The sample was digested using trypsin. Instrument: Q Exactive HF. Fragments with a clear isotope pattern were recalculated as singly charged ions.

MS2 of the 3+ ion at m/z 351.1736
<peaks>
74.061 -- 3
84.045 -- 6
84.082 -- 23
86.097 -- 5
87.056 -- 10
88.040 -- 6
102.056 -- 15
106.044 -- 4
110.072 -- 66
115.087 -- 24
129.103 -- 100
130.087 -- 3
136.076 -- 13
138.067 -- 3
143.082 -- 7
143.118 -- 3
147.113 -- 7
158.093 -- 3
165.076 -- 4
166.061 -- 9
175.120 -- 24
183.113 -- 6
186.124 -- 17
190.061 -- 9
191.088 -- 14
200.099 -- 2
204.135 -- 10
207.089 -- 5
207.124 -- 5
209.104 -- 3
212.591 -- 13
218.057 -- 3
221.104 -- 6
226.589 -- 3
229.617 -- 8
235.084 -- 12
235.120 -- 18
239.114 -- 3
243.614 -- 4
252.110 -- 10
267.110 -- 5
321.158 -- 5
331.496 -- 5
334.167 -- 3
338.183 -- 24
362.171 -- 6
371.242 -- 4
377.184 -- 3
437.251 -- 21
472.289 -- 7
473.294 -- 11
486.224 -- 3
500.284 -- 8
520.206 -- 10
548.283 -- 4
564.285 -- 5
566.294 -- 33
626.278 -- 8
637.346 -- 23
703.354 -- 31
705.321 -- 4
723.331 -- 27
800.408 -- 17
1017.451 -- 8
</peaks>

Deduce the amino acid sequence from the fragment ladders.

Precursor at m/z 351.1736 and 3+, hence neutral mass 1050.499 Da.

The y series is read from the C-terminus and starts from water plus a proton (19.018):
y1 175.120: +156.102 = R
y2 338.183: +163.063 = Y
y3 437.251: +99.068 = V
y4 566.294: +129.043 = E
y5 703.354: +137.060 = H
y6 800.408: +97.054 = P
From the last y ion to the whole peptide (MH+): 251.10 = a gap (could be H + N, in either order)

Series: b; read from: N-terminus; start: a proton (1.007):
b2 252.110: +251.103 = a gap (could be H + N, in either order)
b4 486.224: +234.114 = a gap (could be A + Y, or F + S, or H + P, in either order)

Together the steps give (251.103 Da)PHEVYR, with each open stretch written as its mass.

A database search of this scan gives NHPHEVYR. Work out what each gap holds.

NH weighs 251.102, for the gap of 251.103.
The peptide's calculated mass is 1050.500 Da.

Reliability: 0.99
Marked peaks: 110.072 -> Imm-H, 566.294 -> y4, 703.354 -> y5, 175.120 -> y1, 338.183 -> y2, 437.251 -> y3, 800.408 -> y6, 102.056 -> Imm-E, 136.076 -> Imm-Y, 235.084 -> b2-NH3, 252.110 -> b2, 87.056 -> a1, 84.045 -> Imm-E-H2O, 321.158 -> y2-NH3, 243.614 -> b4++, 548.283 -> y4-H2O, 486.224 -> b4, 158.093 -> y1-NH3